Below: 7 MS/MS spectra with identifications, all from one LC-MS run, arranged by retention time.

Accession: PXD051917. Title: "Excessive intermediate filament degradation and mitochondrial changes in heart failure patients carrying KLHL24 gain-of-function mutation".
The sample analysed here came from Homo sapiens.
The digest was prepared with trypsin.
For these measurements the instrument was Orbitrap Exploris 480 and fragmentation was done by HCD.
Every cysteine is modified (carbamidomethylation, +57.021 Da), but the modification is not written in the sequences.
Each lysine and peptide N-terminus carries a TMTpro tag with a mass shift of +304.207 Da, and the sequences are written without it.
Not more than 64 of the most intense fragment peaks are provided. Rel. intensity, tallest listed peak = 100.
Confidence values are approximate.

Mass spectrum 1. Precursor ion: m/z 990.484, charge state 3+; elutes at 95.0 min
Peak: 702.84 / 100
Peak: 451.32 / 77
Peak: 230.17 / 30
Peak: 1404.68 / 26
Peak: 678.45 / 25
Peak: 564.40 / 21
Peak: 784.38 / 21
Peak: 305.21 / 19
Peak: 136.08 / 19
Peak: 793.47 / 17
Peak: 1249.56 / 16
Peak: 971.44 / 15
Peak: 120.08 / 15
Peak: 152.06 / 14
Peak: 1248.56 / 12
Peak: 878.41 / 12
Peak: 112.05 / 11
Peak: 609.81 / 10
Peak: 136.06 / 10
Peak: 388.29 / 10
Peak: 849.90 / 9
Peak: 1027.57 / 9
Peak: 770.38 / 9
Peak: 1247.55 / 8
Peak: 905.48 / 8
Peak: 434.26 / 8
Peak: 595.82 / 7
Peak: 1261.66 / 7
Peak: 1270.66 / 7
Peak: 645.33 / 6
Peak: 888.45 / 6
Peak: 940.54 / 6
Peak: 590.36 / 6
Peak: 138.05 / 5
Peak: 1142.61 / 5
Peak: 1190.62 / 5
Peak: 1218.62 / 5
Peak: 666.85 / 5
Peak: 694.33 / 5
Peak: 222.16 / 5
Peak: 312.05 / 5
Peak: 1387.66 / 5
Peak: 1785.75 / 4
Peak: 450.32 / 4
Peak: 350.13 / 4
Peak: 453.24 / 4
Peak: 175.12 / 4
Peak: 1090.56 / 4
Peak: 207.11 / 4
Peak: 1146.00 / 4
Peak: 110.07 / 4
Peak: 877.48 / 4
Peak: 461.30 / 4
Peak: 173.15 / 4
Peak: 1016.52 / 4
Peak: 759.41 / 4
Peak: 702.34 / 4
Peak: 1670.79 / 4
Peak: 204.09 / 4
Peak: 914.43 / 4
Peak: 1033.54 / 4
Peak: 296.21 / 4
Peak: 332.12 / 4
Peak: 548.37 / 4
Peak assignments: 120.08 is imm F | 136.08 is imm Y | 305.21 is cleaved tag | 350.13 is int(ADY) | 434.26 is b1 | 451.32 is y1 | 453.24 is b4++ | 564.40 is y2 | 590.36 is b2 | 609.81 is b7++ | 645.33 is b8++ | 678.45 is y3 | 694.33 is b9-NH3++ | 702.84 is b9++ | 759.41 is b3-NH3 | 784.38 is b10++ | 793.47 is y4 | 849.90 is b11++ | 877.48 is a4 | 878.41 is b12++ | 888.45 is b4-NH3 | 905.48 is b4 | 940.54 is y5 | 971.44 is b14++ | 1016.52 is b5-NH3 | 1027.57 is y6 | 1033.54 is b5 | 1090.56 is b6 | 1142.61 is y7 | 1146.00 is b17++ | 1190.62 is a7 | 1218.62 is b7 | 1270.66 is y9 | 1387.66 is b9-NH3 | 1404.68 is b9
Leading candidate: ERWEQGQADYMGADSFDNIK picked at isotope +1
ID confidence: 99%

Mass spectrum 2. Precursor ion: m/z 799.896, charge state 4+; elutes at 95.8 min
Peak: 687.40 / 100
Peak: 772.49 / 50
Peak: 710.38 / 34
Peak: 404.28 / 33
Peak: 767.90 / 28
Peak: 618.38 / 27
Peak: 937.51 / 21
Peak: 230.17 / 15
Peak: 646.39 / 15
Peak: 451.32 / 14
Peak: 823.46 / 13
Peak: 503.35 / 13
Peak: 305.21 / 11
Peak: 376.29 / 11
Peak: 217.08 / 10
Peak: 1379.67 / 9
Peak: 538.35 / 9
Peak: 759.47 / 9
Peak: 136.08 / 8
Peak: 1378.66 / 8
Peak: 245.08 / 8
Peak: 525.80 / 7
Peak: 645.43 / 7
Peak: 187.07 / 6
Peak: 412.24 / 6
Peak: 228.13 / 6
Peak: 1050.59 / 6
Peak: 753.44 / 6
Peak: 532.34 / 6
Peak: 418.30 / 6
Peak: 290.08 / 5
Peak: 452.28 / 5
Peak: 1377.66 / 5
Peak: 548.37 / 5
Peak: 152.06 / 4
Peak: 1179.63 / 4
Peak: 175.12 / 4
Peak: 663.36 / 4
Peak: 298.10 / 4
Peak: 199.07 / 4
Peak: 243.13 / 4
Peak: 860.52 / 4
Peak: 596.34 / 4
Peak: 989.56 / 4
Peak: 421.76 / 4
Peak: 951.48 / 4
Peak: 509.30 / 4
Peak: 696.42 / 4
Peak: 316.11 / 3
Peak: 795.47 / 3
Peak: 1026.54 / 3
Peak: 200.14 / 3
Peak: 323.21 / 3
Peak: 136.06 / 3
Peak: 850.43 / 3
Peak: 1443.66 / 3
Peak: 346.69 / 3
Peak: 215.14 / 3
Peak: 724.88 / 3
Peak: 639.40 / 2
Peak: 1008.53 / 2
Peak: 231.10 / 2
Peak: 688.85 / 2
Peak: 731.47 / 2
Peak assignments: 136.08 is imm Y | 305.21 is cleaved tag | 418.30 is b1 | 451.32 is y1 | 532.34 is b2 | 538.35 is y2 | 639.40 is y3 | 646.39 is b3 | 696.42 is y4 | 731.47 is a4 | 753.44 is y5 | 759.47 is b4 | 860.52 is b5 | 989.56 is b6 | 1008.53 is y8-H2O | 1026.54 is y8
Leading candidate: INNLTESDQGEYVCEISGEGGTSK picked at isotope +1
ID confidence: 99%

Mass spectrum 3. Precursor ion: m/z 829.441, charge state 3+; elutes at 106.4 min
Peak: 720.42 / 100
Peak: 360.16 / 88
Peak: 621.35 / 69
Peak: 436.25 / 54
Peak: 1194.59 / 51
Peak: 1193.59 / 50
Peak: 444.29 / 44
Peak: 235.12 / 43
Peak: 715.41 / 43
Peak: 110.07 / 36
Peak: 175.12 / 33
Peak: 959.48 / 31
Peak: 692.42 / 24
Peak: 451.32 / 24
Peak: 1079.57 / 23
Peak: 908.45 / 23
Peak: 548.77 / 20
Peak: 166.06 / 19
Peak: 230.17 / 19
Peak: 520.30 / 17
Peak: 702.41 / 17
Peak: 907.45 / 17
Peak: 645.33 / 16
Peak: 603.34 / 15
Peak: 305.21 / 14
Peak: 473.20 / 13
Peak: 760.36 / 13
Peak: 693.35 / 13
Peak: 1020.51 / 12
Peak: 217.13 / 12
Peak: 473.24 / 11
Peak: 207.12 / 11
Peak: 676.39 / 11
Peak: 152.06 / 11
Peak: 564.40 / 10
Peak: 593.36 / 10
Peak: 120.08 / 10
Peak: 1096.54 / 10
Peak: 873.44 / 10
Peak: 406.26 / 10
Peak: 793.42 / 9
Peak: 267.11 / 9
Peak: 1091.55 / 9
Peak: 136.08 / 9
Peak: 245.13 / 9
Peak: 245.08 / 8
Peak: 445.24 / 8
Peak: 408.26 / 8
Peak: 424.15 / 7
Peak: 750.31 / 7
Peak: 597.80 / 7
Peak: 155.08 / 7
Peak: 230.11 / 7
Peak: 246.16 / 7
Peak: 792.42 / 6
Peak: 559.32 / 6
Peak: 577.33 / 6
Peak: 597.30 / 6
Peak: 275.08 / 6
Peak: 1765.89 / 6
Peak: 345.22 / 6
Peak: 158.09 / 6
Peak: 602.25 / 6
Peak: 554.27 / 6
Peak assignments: 110.07 is imm H | 120.08 is imm F | 158.09 is y1-NH3 | 175.12 is y1 | 207.12 is int(PH-CO) | 217.13 is int(PF-CO) | 235.12 is int(PH) | 245.08 is int(ED) | 245.13 is int(PF) | 267.11 is int(HE) | 305.21 is cleaved tag | 345.22 is y3 | 360.16 is int(PFD) | 406.26 is b1 | 444.29 is y4 | 445.24 is int(TVPF) | 473.24 is int(PFDL) | 520.30 is b2 | 548.77 is y10++ | 559.32 is y5 | 593.36 is a3 | 597.30 is y11++ | 597.80 is y11++ 13C | 603.34 is b3-H2O | 621.35 is b3 | 692.42 is a4 | 702.41 is b4-H2O | 715.41 is y7 | 720.42 is b4 | 959.48 is y9 | 1079.57 is b7 | 1096.54 is y10 | 1193.59 is y11 | 1194.59 is y11 13C
Leading candidate: TNTVPFDLVPHEDGVDVAVR picked at isotope +2
ID confidence: 99%

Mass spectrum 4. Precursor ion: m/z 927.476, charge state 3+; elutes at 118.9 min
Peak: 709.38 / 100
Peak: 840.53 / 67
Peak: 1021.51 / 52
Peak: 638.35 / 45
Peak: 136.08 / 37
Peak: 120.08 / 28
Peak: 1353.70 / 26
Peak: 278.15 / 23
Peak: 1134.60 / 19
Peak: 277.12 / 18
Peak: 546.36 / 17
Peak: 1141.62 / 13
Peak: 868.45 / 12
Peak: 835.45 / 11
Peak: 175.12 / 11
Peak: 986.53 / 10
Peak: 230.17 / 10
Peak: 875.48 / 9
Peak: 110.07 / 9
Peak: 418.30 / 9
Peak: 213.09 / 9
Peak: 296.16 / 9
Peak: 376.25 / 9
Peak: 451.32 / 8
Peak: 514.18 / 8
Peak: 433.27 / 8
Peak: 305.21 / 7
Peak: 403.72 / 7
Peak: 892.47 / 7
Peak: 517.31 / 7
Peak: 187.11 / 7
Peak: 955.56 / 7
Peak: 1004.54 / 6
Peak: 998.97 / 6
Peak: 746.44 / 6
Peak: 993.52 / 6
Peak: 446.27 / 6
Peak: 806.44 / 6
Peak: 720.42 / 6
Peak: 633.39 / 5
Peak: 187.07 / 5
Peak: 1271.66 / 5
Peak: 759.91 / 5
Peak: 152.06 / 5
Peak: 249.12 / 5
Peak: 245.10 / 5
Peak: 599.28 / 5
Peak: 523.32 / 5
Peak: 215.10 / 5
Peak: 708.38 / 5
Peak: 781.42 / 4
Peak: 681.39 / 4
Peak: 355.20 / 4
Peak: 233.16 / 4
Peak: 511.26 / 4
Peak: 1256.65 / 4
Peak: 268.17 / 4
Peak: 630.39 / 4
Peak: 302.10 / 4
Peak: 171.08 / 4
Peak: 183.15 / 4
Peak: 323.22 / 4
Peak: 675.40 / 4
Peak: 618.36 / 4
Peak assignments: 120.08 is imm F | 136.08 is imm Y | 175.12 is y1 | 187.07 is int(DA) | 213.09 is int(PD) | 278.15 is int(PPT-H2O) | 296.16 is int(PPT) | 302.10 is int(DGE) | 305.21 is cleaved tag | 376.25 is b1 | 446.27 is y4 | 514.18 is int(PDGED) | 517.31 is y5 | 523.32 is b2 | 630.39 is y6 | 638.35 is b3 | 681.39 is a4 | 709.38 is b4 | 806.44 is b5 | 840.53 is y8 | 955.56 is y9 | 986.53 is b7-H2O | 1004.54 is b7 | 1141.62 is y11 | 1256.65 is y12 | 1353.70 is y13
Leading candidate: AFDAPPTYASTPDGEDPLLASIAR picked at isotope +1
ID confidence: 99%

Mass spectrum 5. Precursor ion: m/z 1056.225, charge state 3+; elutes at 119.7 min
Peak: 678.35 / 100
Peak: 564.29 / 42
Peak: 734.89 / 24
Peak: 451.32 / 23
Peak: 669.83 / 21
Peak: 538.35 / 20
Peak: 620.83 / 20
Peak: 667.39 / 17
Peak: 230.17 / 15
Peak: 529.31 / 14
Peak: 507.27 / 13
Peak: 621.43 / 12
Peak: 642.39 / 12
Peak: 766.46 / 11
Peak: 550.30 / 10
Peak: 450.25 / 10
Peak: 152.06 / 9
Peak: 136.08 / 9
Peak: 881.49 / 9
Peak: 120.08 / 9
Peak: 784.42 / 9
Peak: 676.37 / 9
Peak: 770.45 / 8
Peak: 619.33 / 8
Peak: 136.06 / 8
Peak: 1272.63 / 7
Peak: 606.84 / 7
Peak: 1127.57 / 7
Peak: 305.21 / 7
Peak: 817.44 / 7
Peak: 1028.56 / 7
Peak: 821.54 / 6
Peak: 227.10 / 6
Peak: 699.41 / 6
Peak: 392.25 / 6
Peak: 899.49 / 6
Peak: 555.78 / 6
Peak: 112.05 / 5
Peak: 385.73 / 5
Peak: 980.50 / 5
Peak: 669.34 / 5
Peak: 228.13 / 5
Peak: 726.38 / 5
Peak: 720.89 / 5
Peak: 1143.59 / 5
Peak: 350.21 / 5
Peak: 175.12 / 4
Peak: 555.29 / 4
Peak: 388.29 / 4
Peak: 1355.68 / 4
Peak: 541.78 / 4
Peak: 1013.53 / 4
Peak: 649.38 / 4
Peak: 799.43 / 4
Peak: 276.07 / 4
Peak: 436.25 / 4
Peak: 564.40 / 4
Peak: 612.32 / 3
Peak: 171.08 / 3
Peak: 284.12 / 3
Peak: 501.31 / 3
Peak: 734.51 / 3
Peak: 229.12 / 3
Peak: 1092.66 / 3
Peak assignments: 120.08 is imm F | 228.13 is int(NI) | 229.12 is int(ID) | 305.21 is cleaved tag | 350.21 is b4++ | 385.73 is b5++ | 392.25 is b1 | 450.25 is b6++ | 451.32 is y1 | 501.31 is a2 | 507.27 is b7++ | 529.31 is b2 | 538.35 is y2 | 555.29 is b8-H2O++ | 555.78 is b8-NH3++ | 564.29 is b8++ | 612.32 is b9-NH3++ | 620.83 is b9++ | 642.39 is b3 | 649.38 is y3-H2O | 667.39 is y3 | 669.34 is b10-H2O++ | 669.83 is b10-NH3++ | 678.35 is b10++ | 699.41 is b4 | 726.38 is b11-NH3++ | 734.89 is b11++ | 766.46 is y4 | 770.45 is b5 | 784.42 is b12++ | 881.49 is y5 | 899.49 is b6 | 1013.53 is b7 | 1028.56 is y6 | 1127.57 is b8 | 1143.59 is y7 | 1272.63 is y8 | 1355.68 is b10
Leading candidate: SHLGAENNIDLVLNVEDFDVESK picked at isotope +1
ID confidence: 99%

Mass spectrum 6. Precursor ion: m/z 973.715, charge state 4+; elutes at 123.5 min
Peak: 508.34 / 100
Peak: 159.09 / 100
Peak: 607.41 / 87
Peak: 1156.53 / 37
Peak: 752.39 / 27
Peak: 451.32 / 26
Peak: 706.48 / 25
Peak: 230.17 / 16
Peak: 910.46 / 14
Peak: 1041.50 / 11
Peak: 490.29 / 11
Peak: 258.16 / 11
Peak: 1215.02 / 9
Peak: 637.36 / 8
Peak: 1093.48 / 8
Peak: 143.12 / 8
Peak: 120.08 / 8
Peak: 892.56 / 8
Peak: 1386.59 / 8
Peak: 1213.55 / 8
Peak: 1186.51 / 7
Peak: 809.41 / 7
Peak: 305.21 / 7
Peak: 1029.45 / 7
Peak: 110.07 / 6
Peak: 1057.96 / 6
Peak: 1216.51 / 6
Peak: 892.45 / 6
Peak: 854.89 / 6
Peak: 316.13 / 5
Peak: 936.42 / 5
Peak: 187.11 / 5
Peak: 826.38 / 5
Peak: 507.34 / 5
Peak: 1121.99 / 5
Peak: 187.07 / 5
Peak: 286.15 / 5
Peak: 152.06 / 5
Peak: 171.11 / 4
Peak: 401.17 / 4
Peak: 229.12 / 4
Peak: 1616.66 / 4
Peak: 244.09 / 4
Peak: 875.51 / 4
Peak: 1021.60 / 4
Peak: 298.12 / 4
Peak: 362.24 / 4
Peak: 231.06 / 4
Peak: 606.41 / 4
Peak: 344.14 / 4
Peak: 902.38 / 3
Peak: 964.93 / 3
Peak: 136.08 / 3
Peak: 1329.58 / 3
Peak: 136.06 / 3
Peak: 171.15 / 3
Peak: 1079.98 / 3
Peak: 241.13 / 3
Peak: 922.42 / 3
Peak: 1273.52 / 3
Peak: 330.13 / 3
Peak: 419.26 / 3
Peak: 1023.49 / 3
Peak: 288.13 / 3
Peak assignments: 110.07 is imm H | 120.08 is imm F | 136.08 is imm Y | 143.12 is int(GI-CO) | 159.09 is imm W | 171.11 is int(GI) | 187.07 is int(GE) | 229.12 is int(ID) | 231.06 is int(DD) | 244.09 is int(GEG) | 258.16 is int(WV-CO) | 286.15 is int(WV) | 288.13 is int(EW-CO) | 298.12 is int(EW-H2O) | 305.21 is cleaved tag | 316.13 is int(EW) | 330.13 is int(DDV) | 344.14 is int(IDD) | 362.24 is b1 | 401.17 is int(GIDD) | 419.26 is b2 | 451.32 is y1 | 490.29 is b3 | 508.34 is y2 | 607.41 is y3 | 637.36 is b4 | 706.48 is y4 | 752.39 is b5 | 809.41 is b6 | 826.38 is b14++ | 854.89 is b15++ | 892.45 is b7-H2O | 892.56 is y5 | 910.46 is b7 | 936.42 is b16++ | 964.93 is b17++ | 1021.60 is y6 | 1023.49 is b8-H2O | 1029.45 is b18++ | 1041.50 is b8 | 1057.96 is b19++ | 1093.48 is b20++ | 1121.99 is b21++ | 1156.53 is b9 | 1186.51 is b22++ | 1213.55 is b10 | 1215.02 is b23++ | 1386.59 is b26++
Leading candidate: GGAFDGTMN[+0.9840]GPFGHGYGEGAGEGIDDVEWVVGK
ID confidence: 99%

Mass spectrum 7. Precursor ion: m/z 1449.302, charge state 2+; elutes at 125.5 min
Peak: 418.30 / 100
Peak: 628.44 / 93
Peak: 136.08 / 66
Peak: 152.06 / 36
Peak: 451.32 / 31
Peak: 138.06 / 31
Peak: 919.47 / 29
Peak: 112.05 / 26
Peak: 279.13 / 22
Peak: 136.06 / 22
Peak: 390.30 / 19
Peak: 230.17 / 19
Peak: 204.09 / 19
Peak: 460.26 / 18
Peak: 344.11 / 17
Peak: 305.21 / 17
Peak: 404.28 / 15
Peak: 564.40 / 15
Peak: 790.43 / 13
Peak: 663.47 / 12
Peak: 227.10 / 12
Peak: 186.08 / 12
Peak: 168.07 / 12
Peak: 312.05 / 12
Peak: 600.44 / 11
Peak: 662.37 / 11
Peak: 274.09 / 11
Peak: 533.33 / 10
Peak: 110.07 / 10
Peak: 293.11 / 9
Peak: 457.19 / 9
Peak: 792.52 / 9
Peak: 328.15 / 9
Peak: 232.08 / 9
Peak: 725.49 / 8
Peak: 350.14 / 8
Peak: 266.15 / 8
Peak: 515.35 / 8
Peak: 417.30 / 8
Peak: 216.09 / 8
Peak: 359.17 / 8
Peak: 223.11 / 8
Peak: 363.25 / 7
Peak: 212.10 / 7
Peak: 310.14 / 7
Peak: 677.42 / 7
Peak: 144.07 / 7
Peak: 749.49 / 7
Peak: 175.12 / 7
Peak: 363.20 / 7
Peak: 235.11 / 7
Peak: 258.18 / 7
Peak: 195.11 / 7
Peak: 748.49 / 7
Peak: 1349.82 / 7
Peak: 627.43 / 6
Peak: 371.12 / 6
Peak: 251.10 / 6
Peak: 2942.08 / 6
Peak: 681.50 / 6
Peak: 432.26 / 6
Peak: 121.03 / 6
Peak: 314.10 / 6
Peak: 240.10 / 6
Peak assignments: 305.21 is cleaved tag | 404.28 is b1 | 451.32 is y1 | 533.33 is b2 | 564.40 is y2 | 662.37 is b3 | 663.47 is y3 | 790.43 is b4 | 792.52 is y4 | 919.47 is b5
Leading candidate: VEEQEPELTSTPNFVVEVIK picked at isotope +2
ID confidence: 85%
Also possible: none of these (15%)